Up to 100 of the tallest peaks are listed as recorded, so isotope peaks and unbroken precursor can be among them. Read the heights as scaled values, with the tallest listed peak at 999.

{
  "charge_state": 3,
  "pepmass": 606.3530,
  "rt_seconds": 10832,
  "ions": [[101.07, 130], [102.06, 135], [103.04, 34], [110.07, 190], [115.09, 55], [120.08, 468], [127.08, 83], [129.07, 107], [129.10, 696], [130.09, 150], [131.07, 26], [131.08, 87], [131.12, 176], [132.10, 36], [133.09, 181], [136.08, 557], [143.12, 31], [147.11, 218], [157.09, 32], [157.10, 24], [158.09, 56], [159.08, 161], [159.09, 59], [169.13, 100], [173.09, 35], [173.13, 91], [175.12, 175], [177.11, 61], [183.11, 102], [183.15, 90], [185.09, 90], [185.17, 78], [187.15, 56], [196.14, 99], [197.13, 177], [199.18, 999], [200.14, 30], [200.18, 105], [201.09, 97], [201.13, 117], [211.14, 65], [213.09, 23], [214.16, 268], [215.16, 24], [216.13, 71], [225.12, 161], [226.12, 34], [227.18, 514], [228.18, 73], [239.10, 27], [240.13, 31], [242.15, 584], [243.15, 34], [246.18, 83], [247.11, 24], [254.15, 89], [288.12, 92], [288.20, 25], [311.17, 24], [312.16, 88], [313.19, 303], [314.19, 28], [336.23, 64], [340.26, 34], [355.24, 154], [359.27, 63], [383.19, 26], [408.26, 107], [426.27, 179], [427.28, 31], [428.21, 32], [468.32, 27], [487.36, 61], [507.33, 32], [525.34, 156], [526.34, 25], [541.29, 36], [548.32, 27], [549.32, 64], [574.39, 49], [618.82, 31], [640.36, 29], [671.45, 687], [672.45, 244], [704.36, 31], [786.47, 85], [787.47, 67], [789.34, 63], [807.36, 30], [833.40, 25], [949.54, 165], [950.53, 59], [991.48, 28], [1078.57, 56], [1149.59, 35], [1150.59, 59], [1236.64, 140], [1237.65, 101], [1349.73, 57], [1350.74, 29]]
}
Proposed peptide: LLIQISAEYDPSKLVK [almost certain, 99%]
PTMs: none
Formula: C84H141N19O25
Error: +1.4 ppm
Intensity explained: 55%
Cleavages seen: 13 of 15
From protein: Baculoviral IAP repeat-containing protein 1 (NAIP, Q13075)
Species: Homo sapiens
Neutral mass: 1816.037 Da
Order not shown by the fragments: S6-A7
What each peak is: [(147.11, "y(1)"), (246.18, "y(2)"), (359.27, "y(3)"), (487.36, "y(4)"), (574.39, "y(5)"), (671.45, "y(6)"), (336.23, "y(6)^2+"), (786.47, "y(7)"), (949.54, "y(8)"), (1078.57, "y(9)"), (1236.64, "y(11)"), (618.82, "y(11)^2+"), (1349.73, "y(12)"), (227.18, "b(2)"), (340.26, "b(3)"), (468.32, "b(4)"), (129.10, "y(1)-H2O"), (130.09, "y(1)-NH3"), (199.18, "a(2)"), (288.12, "SAE internal"), (313.19, "PSK internal"), (355.24, "LIQ internal"), (426.27, "PSKL internal"), (428.21, "DPSK internal"), (525.34, "PSKLV internal"), (101.07, "imm Q"), (102.06, "imm E"), (136.08, "imm Y"), (200.18, "a(2) 13C"), (228.18, "b(2) 13C"), (314.19, "PSK internal 13C"), (427.28, "PSKL internal 13C"), (526.34, "PSKLV internal 13C"), (672.45, "y(6) 13C"), (787.47, "y(7) 13C"), (1237.65, "y(11) 13C"), (1350.74, "y(12) 13C")]

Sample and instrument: The sample analysed here came from Homo sapiens. Recorded for this sample: material: peripheral blood mononuclear cells; treatment: inflammatory stimulation; extract: cytoplasmic protein fraction; method: Q Exactive, shotgun LC-MS/MS. The digest was prepared with trypsin. The spectra were recorded with HCD fragmentation.